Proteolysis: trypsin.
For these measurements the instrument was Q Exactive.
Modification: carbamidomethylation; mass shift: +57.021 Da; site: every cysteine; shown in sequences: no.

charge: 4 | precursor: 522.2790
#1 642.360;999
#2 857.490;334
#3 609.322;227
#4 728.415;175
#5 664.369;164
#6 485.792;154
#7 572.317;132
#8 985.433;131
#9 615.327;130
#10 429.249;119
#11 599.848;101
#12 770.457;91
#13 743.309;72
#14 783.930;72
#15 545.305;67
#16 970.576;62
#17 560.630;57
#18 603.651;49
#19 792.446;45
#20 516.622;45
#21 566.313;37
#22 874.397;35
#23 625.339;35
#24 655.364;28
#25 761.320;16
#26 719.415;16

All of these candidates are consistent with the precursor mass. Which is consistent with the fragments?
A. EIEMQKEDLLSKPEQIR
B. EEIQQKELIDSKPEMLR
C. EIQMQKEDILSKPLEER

Option A, EIEMQKEDLLSKPEQIR. Looking at matched b and y ions, we get 13 for A, 1 for B and 1 for C.

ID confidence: high
Fragment annotation:
429.249  y7++
485.792  y8++
545.305  y4
572.317  y14+++
599.848  y10++
615.327  y15+++
625.339  y5-NH3
642.360  y5
655.364  y11-H2O++
664.369  y11++
719.415  y12-H2O++
728.415  y12++
770.457  y6
783.930  y13-NH3++
792.446  y13++
857.490  y7
970.576  y8
985.433  b8-H2O